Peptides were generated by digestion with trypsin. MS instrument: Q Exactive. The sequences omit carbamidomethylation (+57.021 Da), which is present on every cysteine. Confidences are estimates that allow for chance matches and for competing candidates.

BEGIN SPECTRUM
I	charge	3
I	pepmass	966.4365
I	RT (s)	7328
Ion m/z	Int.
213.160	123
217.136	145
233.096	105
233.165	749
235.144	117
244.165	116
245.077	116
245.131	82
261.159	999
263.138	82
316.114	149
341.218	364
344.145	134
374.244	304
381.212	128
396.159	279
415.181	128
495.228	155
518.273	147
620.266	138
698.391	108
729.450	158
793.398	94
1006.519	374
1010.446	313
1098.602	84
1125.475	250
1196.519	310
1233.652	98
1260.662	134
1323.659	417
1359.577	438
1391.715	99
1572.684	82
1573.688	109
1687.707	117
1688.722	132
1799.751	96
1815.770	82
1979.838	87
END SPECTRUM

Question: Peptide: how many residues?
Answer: 24 amino acid residues.

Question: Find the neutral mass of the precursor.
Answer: Neutral mass = 3 × (m/z − 1.00728) = 2896.288 Da.

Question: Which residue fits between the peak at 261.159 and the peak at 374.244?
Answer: Gap 113.085: leucine or isoleucine (L/I), residue mass 113.084.

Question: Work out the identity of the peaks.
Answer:
* 217.136 = internal-LM-CO
* 233.165 = a2+
* 235.144 = internal-VY-CO
* 245.077 = internal-DE
* 245.131 = internal-LM
* 261.159 = b2+
* 263.138 = internal-VY
* 316.114 = internal-ADE
* 344.145 = internal-DEV
* 374.244 = b3+
* 381.212 = y3+
* 415.181 = internal-ADEV
* 518.273 = y4+
* 793.398 = y6+
* 1010.446 = y8+
* 1125.475 = y9+
* 1196.519 = y10+
* 1359.577 = y11+
* 1572.684 = y13+
* 1573.688 = y13+ M+1
* 1687.707 = y14+
* 1688.722 = y14+ M+1
* 1815.770 = y15+

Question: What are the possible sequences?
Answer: LFLMADEVYQDNVYADGCQFHSFK, 0.99

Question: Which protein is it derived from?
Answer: alanine transaminase (gpt, A0A8C4HGV0), residues 345 to 368.

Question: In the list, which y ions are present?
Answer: y3, y4, y6, y8, y9, y10, y11, y13, y14 and y15.